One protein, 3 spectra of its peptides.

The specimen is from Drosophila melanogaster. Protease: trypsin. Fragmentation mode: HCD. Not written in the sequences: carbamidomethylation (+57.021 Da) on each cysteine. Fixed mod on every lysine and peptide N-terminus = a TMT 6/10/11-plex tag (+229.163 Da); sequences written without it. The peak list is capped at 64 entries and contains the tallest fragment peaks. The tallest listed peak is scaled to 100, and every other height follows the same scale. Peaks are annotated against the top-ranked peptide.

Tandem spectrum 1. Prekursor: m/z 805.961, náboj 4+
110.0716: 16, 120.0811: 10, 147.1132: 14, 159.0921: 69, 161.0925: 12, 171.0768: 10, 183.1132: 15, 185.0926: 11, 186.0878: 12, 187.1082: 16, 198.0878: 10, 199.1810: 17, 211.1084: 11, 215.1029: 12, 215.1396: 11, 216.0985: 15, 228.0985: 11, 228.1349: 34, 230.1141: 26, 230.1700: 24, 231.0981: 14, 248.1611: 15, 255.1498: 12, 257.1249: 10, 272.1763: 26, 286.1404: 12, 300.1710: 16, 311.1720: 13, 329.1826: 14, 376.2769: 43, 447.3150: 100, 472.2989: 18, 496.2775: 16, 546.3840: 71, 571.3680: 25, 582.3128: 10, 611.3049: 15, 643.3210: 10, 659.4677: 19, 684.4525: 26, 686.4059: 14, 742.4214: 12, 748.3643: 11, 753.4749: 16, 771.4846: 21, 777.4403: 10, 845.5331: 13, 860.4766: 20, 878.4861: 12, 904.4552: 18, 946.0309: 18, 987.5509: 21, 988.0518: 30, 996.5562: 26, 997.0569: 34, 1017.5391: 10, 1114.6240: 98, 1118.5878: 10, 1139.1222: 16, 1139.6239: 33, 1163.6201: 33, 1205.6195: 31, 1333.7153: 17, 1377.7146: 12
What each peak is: 376.28 y1 +K | 447.32 y2 +A | 546.38 y3 +V | 659.47 y4 +L | 845.53 y6 +DA | 472.30 b2 +IE | 571.37 b3 +V | 684.45 b4 +I | 771.48 b5 +S | 1114.62 b8 +VED | 946.03 b16++ | 996.56 b17++ +T | 1139.12 b20++ +VAD | 753.47 b5-H2O | 987.55 b17-H2O++ | 988.05 b17-NH3++ | 187.11 int(SV) | 215.10 int(DV) | 230.11 int(GAT) | 257.12 int(QAG) | 286.14 int(VAD) | 329.18 int(GATV) | 230.17 intact tag | 997.06 b17++ 13C | 1139.62 b20++ 13C
Match: IEVISVEDPPVRQAGATVADVDALVAK - 99%

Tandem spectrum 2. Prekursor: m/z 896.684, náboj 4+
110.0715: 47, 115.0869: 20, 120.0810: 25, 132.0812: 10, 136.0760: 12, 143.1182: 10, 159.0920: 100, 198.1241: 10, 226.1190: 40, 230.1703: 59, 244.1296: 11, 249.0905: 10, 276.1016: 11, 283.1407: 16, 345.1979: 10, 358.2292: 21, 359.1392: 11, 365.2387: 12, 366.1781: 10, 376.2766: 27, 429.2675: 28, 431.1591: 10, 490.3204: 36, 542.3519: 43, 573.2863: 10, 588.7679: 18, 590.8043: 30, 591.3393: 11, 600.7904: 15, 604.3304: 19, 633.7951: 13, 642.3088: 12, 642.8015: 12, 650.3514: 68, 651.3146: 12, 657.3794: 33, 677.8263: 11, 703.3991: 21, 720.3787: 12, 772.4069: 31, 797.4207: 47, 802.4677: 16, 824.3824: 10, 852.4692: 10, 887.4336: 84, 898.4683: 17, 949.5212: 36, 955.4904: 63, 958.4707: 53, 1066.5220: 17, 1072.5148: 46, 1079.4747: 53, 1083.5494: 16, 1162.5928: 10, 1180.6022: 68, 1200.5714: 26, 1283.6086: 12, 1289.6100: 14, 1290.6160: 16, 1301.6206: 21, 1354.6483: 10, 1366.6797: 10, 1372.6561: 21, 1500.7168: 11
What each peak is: 376.28 y1 +K | 490.32 y2 +N | 650.35 y3 +C | 797.42 y4 +F | 898.47 y5 +T | 955.49 y6 +G | 1083.55 y7 +Q | 1180.60 y8 +P | 590.80 y8++ | 1366.68 y9 +W | 358.23 b1 +Q | 429.27 b2 +A | 542.35 b3 +I | 657.38 b4 +D | 772.41 b5 +D | 887.43 b6 +D | 958.47 b7 +A | 1072.51 b8 +N | 1200.57 b9 +Q | 1301.62 b10 +T | 1372.66 b11 +A | 1500.72 b12 +Q | 1066.52 y7-NH3 | 1162.59 y8-H2O | 1283.61 b10-H2O | 1354.65 b11-H2O | 198.12 int(PQ-CO) | 226.12 int(PQ) | 244.13 int(TAA) | 249.09 int(M(+15.99)T) | 276.10 int(QM(+15.99)) | 283.14 int(PQG) | 120.08 imm F | 159.09 imm W | 230.17 intact tag
Match: QAIDDDANQTAQM(+15.99)TAAVLDWPQGTFCNK - 99%

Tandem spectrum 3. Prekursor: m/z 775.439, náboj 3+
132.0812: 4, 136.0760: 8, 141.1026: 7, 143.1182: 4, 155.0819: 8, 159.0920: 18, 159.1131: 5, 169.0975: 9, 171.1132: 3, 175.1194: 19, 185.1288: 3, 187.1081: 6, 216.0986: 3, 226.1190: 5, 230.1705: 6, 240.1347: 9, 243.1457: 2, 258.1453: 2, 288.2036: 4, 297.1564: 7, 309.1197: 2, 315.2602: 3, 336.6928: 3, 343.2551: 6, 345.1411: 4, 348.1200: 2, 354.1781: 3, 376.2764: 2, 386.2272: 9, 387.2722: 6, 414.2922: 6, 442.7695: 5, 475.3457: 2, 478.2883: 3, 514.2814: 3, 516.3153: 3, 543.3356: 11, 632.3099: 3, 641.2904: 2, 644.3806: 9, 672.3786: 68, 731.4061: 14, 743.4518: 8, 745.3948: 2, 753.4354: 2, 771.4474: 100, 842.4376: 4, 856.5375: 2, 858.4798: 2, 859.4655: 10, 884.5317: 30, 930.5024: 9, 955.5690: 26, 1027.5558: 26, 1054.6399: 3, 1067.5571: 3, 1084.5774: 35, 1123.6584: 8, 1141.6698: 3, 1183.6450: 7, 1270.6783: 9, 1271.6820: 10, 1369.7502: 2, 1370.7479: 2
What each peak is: 175.12 y1 +R | 288.20 y2 +I | 387.27 y3 +V | 516.32 y4 +E | 644.38 y5 +Q | 731.41 y6 +S | 859.47 y7 +Q | 930.50 y8 +A | 1027.56 y9 +P | 514.28 y9++ | 1084.58 y10 +G | 1183.65 y11 +V | 1270.68 y12 +S | 1369.75 y13 +V | 343.26 b1 +L | 414.29 b2 +A | 543.34 b3 +E | 672.38 b4 +E | 771.45 b5 +V | 884.53 b6 +I | 955.57 b7 +A | 1054.64 b8 +V | 1141.67 b9 +S | 842.44 y7-NH3 | 1067.56 y10-NH3 | 753.44 b5-H2O | 1123.66 b9-H2O | 315.26 a1 | 743.45 a5 | 856.54 a6 | 141.10 int(PA-CO) | 143.12 int(AV-CO) | 155.08 int(GP) | 159.11 int(VS-CO) | 169.10 int(PA) | 171.11 int(AV) | 185.13 int(IA) | 187.11 int(VS) | 216.10 int(QS) | 226.12 int(GPA) | 240.13 int(AVS-H2O) | 258.15 int(AVS) | 297.16 int(PAQ) | 345.14 int(SQE) | 354.18 int(GPAQ) | 641.29 int(PAQSQE) | 230.17 intact tag | 1271.68 y12 13C | 1370.75 y13 13C
Match: LAEEVIAVSVGPAQSQEVIR - 99%

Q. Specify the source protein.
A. Electron transfer flavoprotein subunit beta (Etfb, Q8MR58).

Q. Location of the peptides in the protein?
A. LAEEVIAVSVGPAQSQEVIR (56-75), QAIDDDANQTAQMTAAVLDWPQGTFCNK (124-151), IEVISVEDPPVRQAGATVADVDALVAK (221-247).

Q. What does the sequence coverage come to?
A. 75 of 254 residues covered (30%).